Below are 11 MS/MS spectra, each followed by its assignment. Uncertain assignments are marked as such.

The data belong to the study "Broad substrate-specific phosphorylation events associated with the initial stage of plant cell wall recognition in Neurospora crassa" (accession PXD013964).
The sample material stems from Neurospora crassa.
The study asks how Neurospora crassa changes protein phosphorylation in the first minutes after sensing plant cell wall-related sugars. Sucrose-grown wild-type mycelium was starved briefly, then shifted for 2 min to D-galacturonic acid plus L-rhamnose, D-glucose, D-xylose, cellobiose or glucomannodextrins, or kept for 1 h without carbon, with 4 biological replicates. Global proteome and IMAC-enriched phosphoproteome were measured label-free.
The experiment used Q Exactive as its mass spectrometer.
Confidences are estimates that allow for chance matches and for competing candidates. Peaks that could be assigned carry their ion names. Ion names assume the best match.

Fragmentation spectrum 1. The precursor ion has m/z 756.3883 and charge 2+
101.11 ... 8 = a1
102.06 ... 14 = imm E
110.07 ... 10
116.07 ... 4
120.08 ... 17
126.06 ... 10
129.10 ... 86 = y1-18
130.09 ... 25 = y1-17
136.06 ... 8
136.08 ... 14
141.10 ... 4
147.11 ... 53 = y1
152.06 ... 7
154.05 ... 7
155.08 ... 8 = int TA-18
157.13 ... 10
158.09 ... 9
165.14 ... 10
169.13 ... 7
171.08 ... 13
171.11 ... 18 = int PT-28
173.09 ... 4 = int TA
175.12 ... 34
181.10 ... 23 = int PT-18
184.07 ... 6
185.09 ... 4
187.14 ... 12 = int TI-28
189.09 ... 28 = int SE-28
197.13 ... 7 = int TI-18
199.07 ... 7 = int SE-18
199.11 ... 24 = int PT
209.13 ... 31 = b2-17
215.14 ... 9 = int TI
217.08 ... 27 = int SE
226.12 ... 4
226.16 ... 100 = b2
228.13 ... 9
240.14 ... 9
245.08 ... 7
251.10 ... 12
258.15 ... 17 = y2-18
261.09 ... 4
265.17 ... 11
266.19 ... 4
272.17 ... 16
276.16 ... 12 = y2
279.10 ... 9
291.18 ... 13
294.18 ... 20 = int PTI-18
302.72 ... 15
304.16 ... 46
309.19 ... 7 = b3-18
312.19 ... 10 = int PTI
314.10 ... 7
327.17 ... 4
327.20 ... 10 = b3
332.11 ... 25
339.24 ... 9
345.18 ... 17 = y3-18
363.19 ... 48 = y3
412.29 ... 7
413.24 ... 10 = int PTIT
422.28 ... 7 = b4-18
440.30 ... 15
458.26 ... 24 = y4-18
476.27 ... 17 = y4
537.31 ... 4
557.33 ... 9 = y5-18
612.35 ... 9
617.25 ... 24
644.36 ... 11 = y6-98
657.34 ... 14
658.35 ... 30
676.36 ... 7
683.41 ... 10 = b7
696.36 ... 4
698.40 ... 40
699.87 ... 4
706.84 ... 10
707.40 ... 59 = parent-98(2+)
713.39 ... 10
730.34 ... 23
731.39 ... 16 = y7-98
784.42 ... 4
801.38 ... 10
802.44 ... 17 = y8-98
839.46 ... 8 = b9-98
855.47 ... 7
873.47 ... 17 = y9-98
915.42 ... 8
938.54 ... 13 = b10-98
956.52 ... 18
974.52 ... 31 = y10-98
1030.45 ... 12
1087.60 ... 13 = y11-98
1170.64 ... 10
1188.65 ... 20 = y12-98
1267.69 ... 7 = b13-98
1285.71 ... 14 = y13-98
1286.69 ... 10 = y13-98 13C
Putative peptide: KPTITAASS(+79.97)VISEK
Confidence: likely
Other contenders: KPTITAAS(+79.97)SVISEK - long shot; KPTITAASSVIS(+79.97)EK - long shot
Measured neutral mass: 1510.762 Da

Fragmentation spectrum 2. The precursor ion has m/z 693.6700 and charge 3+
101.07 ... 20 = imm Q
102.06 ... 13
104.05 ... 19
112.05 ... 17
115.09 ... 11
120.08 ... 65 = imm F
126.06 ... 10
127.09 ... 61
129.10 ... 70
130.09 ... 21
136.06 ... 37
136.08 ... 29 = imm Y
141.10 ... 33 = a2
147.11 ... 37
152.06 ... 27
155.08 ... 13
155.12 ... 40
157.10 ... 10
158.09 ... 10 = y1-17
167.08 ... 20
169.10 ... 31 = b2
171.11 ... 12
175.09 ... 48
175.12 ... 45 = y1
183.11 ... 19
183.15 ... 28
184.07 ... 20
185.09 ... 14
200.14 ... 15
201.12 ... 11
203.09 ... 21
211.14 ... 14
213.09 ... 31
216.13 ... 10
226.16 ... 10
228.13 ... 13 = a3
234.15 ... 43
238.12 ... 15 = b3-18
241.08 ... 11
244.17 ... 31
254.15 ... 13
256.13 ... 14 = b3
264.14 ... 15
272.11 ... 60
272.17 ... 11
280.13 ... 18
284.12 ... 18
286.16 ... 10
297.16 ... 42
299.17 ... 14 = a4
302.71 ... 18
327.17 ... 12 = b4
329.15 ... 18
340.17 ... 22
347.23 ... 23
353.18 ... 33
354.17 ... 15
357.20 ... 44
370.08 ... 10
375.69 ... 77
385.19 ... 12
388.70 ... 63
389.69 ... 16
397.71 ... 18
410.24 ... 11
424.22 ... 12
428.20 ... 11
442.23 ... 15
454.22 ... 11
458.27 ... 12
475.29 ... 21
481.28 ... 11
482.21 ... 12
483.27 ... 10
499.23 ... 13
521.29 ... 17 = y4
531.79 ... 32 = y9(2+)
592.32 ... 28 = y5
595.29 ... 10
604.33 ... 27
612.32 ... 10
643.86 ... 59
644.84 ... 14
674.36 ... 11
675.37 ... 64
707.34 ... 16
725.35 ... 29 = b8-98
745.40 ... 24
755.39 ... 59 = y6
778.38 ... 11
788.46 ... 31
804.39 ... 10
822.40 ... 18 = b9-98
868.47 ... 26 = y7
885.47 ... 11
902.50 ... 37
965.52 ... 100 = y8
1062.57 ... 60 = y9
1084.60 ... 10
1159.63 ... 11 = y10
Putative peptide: APSAIDTS(+79.97)PPPPIYAQFAR
Confidence: likely
Other contenders: APSAIDT(+79.97)SPPPPIYAQFAR - long shot
Measured neutral mass: 2077.988 Da

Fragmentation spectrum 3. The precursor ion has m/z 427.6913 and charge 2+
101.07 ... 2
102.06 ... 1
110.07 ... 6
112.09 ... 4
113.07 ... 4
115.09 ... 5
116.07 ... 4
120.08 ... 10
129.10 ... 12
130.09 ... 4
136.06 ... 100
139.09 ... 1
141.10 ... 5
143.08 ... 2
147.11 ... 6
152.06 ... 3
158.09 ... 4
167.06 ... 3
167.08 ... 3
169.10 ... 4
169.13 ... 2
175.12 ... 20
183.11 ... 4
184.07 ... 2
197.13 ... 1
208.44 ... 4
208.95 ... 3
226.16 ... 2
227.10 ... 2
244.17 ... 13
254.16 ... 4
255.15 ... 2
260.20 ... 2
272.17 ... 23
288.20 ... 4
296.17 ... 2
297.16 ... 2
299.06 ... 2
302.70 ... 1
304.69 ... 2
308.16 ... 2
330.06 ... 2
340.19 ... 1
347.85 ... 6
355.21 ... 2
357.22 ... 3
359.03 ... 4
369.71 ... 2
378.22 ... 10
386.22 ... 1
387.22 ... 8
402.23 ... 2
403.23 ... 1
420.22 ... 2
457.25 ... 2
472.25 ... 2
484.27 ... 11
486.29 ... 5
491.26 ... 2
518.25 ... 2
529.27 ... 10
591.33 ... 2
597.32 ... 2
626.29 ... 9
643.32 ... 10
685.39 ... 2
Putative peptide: no confident match
Measured neutral mass: 853.368 Da

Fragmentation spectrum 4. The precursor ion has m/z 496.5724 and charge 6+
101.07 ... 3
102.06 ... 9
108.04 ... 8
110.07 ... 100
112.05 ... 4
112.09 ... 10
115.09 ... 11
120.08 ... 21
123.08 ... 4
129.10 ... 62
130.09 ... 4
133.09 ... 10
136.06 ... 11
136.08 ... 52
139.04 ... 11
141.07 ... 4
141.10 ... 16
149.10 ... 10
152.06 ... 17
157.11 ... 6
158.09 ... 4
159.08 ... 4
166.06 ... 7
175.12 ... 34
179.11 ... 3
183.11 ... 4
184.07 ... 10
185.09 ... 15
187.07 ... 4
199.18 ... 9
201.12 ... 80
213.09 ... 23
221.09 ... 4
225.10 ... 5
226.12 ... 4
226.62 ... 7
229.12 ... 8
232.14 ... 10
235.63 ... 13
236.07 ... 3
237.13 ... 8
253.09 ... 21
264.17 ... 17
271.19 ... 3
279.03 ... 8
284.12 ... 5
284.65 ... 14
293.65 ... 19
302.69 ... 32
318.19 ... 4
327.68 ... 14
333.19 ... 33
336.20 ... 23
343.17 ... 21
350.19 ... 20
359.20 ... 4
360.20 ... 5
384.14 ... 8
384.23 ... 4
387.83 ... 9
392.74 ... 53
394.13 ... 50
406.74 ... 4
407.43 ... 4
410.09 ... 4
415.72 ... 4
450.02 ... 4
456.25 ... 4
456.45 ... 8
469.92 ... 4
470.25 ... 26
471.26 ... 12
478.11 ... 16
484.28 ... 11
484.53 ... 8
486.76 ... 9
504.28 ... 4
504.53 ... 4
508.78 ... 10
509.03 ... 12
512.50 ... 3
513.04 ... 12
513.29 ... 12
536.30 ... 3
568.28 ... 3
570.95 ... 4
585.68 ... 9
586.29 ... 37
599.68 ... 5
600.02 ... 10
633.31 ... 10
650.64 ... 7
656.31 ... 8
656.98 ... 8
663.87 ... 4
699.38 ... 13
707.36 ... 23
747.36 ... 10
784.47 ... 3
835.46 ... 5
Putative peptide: no reliable match
Measured neutral mass: 2973.391 Da

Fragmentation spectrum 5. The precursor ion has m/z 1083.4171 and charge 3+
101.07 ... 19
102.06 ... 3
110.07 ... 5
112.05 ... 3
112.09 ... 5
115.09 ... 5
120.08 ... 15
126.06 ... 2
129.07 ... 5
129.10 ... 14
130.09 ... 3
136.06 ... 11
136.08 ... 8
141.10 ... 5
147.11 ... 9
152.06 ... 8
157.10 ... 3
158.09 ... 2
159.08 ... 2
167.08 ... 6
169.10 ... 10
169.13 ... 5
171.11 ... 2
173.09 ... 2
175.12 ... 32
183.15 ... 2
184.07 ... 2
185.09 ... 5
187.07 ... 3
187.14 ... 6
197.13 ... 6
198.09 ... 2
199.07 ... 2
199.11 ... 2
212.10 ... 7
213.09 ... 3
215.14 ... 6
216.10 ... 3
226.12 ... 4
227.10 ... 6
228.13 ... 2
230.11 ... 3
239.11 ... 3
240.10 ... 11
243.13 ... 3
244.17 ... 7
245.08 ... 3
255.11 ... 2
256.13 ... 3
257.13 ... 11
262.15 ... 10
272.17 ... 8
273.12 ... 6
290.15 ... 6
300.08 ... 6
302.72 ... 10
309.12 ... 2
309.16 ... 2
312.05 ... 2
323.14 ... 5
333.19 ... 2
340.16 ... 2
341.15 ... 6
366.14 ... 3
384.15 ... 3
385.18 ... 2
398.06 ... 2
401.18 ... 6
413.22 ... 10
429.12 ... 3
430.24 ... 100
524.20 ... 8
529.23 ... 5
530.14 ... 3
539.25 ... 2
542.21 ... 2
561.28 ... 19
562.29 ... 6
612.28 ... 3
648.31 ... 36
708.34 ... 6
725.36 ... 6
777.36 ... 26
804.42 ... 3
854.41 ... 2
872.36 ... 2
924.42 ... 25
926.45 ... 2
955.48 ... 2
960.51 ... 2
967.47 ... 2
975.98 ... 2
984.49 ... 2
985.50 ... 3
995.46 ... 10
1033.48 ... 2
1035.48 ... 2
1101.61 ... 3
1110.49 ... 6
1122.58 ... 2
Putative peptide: unidentified
Measured neutral mass: 3247.229 Da

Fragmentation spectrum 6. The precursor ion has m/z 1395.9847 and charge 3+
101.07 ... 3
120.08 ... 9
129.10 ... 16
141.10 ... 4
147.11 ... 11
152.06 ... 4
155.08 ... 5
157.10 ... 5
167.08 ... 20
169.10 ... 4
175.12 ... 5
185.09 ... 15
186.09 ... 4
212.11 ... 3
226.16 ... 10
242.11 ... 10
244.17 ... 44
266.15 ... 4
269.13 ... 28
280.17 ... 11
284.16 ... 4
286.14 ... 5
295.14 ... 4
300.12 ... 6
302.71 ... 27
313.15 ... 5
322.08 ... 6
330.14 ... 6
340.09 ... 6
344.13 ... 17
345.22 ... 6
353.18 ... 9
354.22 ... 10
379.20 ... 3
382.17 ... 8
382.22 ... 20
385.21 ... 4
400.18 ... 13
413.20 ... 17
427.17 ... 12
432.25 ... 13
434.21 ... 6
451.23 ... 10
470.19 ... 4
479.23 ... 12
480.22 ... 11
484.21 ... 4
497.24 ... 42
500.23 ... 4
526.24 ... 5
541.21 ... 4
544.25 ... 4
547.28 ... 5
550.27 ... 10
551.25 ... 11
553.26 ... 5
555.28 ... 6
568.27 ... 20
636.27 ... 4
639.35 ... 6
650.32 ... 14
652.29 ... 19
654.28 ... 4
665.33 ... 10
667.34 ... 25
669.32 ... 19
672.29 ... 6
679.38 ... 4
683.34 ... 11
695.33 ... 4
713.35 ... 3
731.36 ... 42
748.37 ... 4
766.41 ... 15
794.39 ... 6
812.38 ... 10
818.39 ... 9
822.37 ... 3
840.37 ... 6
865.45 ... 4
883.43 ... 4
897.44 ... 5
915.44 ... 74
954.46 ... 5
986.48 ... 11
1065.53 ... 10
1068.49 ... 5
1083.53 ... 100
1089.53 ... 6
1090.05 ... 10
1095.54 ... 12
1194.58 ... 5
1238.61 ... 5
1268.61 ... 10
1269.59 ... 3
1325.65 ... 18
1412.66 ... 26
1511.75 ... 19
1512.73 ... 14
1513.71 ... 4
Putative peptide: not identified
Measured neutral mass: 4184.932 Da

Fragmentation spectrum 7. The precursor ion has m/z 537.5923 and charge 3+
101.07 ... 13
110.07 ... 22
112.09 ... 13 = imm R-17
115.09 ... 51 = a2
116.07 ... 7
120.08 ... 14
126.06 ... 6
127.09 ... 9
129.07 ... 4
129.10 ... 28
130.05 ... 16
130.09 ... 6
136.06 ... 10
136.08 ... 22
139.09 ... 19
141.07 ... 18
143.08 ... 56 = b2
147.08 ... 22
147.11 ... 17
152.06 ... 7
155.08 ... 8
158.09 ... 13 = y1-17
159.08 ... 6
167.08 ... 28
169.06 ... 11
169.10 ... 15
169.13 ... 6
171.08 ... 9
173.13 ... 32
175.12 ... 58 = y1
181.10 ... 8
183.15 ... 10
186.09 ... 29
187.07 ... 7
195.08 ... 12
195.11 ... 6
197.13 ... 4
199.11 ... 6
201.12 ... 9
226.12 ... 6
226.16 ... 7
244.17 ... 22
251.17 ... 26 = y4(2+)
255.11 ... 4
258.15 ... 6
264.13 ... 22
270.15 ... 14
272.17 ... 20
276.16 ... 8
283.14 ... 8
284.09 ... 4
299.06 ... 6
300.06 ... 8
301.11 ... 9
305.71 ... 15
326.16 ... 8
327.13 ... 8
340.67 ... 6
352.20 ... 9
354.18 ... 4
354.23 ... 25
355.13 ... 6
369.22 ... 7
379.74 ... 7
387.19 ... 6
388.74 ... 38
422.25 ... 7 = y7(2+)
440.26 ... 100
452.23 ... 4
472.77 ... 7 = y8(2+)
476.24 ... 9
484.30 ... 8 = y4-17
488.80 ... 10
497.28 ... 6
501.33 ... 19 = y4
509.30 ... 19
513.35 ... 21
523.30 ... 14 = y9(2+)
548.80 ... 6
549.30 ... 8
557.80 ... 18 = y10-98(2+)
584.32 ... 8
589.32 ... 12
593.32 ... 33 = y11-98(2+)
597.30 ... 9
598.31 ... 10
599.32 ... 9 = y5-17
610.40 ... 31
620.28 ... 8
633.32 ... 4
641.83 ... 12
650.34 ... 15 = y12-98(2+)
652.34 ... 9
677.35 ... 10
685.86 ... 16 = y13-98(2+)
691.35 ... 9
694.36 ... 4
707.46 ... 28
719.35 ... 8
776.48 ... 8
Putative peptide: AAANAS(+79.97)TTNLDGLRR
Confidence: very likely
Calculated monoisotopic mass: 1609.7573 Da; Error: -1.4 ppm; Backbone bonds with an ion: 6 of 14; Measured neutral mass: 1609.755 Da

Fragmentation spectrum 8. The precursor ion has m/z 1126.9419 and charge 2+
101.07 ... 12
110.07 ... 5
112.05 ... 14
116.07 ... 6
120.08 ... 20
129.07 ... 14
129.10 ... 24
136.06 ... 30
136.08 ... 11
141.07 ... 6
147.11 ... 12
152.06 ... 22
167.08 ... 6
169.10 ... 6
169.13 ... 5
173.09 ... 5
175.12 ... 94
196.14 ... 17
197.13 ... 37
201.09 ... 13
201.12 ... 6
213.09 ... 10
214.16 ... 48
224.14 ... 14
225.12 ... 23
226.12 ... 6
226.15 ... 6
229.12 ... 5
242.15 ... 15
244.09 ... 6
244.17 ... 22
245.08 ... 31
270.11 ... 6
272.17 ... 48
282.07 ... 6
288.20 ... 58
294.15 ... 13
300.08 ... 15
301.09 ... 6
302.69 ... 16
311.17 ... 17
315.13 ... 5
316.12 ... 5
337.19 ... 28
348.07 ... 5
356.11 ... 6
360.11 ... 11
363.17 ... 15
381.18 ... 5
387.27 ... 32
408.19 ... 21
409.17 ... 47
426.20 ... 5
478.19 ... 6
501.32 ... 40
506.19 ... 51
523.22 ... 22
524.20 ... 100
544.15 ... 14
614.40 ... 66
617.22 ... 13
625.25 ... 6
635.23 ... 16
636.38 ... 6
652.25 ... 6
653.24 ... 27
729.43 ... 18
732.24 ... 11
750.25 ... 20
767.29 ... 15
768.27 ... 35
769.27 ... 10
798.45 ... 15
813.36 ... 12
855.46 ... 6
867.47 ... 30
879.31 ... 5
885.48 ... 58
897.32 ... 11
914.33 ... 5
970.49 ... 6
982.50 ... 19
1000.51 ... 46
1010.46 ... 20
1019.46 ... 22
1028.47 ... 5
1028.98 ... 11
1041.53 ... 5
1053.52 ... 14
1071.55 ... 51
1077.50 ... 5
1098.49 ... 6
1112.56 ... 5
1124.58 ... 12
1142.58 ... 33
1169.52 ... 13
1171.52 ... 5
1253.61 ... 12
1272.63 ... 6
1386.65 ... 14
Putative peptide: unidentified
Measured neutral mass: 2251.869 Da

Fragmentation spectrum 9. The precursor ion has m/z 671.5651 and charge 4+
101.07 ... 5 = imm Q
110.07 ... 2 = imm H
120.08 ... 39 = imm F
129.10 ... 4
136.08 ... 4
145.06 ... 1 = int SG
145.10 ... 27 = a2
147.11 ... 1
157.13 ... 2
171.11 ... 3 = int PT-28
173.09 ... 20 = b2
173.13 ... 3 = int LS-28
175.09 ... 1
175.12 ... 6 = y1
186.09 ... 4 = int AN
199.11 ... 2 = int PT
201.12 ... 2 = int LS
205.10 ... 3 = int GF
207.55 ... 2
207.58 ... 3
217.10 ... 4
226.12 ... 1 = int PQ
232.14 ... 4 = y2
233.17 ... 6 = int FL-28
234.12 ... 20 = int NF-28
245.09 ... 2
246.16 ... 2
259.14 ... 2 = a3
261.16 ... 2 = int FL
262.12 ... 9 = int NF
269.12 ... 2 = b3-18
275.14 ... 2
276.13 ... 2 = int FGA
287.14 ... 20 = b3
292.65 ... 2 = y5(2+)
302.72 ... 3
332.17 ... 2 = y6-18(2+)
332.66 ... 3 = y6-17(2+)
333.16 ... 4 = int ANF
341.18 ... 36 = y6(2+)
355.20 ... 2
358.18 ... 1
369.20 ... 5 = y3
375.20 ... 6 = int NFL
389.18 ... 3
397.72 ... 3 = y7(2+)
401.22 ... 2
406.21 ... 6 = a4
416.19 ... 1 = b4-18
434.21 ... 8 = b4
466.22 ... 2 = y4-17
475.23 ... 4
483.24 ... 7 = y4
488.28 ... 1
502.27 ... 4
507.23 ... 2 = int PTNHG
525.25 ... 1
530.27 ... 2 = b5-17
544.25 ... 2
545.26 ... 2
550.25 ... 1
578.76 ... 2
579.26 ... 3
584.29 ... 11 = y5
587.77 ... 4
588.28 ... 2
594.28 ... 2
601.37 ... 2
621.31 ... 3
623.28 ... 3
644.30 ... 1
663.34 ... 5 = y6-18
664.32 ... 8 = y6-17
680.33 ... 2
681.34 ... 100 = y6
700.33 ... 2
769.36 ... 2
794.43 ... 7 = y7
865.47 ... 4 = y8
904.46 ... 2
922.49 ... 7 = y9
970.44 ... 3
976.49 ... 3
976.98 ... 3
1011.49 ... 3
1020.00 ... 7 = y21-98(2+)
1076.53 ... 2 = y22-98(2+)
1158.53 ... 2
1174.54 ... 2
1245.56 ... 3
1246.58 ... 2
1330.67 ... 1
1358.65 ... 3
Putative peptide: TANFLSGSSRPQS(+79.97)SGGFGAIPTNHGR
Confidence: long shot
Other contenders: TANFLSGSSRPQSS(+79.97)GGFGAIPTNHGR - long shot; TANFLSGSS(+79.97)RPQSSGGFGAIPTNHGR - long shot; TANFLSGS(+79.97)SRPQSSGGFGAIPTNHGR - long shot
Measured neutral mass: 2682.231 Da

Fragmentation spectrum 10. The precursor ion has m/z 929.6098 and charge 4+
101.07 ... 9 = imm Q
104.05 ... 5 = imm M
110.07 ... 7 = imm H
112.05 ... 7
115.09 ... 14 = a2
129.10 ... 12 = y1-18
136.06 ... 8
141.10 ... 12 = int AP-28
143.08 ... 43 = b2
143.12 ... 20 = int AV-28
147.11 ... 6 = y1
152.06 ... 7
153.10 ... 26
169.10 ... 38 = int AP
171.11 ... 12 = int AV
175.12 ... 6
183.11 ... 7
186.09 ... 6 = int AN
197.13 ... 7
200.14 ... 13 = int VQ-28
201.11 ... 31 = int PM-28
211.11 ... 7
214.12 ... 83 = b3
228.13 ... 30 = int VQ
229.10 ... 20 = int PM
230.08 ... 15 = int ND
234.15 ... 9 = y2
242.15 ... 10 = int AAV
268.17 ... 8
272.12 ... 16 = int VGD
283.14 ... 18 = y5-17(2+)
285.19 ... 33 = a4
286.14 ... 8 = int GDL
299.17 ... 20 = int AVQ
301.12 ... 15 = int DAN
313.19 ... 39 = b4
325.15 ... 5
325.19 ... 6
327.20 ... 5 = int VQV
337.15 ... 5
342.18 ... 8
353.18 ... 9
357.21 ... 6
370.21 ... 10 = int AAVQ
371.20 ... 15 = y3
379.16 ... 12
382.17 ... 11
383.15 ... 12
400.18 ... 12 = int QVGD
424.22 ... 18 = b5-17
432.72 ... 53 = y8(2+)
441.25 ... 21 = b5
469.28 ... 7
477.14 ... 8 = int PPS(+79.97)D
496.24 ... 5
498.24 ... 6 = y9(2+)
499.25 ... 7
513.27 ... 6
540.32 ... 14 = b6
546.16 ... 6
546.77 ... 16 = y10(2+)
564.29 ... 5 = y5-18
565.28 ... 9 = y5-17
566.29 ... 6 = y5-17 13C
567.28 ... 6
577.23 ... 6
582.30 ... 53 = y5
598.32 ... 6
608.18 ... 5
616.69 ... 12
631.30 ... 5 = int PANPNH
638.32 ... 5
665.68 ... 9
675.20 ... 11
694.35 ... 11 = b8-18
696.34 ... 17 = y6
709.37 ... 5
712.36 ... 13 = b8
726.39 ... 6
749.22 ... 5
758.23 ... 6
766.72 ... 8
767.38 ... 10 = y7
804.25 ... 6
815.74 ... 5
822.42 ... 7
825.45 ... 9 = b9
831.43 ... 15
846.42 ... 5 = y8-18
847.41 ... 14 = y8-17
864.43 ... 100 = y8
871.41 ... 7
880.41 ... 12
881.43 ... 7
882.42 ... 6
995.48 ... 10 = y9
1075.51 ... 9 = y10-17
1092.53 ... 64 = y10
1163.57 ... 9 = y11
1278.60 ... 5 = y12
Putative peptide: AAAVQVGDLPPS(+79.97)DS(+79.97)EES(+79.97)EDDANDAPMPANPNHSK
Confidence: near certain
Calculated monoisotopic mass: 3714.4107 Da; Error: -0.2 ppm; Backbone bonds with an ion: 18 of 33; Measured neutral mass: 3714.410 Da

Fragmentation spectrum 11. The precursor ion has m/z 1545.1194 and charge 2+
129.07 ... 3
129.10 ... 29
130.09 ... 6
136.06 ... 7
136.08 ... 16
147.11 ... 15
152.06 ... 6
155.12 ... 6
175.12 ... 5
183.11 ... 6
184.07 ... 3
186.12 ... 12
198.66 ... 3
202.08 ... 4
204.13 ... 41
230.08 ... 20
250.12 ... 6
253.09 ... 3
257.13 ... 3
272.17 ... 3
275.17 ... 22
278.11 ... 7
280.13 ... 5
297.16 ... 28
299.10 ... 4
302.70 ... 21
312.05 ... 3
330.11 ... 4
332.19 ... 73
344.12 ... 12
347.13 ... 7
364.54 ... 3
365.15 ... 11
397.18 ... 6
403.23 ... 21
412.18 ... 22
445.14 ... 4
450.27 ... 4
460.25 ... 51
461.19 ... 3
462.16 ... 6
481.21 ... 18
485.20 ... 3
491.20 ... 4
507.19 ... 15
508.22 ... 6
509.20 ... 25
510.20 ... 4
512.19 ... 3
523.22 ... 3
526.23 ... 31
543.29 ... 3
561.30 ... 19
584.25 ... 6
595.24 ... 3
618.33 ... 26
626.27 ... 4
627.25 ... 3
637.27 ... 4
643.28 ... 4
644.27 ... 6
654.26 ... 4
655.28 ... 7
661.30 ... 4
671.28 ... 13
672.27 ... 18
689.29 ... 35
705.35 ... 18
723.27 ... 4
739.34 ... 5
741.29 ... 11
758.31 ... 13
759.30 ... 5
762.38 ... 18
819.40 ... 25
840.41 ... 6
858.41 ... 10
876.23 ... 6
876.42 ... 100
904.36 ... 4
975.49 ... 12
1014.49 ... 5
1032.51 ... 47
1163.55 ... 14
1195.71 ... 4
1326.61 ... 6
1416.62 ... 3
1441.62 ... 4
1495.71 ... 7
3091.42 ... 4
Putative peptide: none found
Measured neutral mass: 3088.224 Da